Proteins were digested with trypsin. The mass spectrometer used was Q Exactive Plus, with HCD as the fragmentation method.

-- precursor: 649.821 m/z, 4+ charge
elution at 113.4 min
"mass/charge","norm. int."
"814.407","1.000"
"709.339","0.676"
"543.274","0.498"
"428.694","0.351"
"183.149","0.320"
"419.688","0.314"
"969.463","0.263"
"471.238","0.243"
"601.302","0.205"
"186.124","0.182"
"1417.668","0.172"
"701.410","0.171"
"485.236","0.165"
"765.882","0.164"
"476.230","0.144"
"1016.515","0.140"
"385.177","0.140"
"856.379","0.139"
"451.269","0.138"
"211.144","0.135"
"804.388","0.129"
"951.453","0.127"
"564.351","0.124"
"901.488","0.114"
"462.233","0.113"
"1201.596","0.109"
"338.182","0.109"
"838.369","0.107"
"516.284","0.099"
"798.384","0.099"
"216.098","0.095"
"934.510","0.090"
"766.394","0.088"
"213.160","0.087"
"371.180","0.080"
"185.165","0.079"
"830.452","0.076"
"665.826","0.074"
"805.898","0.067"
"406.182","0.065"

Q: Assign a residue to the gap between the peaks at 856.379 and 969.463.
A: Peak-to-peak difference 113.084; matches leucine or isoleucine (L/I), residue mass 113.084.

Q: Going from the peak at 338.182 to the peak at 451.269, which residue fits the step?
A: Taking the difference yields 113.087, in agreement with leucine or isoleucine (L/I), residue mass 113.084.

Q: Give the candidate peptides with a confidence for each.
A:
  GKETESHSIPISEGQDAEHILYR, very high

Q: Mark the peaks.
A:
internal-IP-28 183.149
b2 186.124
internal-IP 211.144
y2 338.182
b7^2+ 385.177
b8-18^2+ 419.688
b8^2+ 428.694
y3 451.269
b9-18^2+ 476.230
b9^2+ 485.236
y14^3+ 543.274
y4 564.351
y10^2+ 601.302
y11^2+ 665.826
y5 701.410
y12^2+ 709.339
y13^2+ 765.882
y21^3+ 804.388
y14-17^2+ 805.898
y14^2+ 814.407
y6 830.452
b8-18 838.369
b8 856.379
y7 901.488
b9-18 951.453
b9 969.463
y8 1016.515
y10 1201.596
y12 1417.668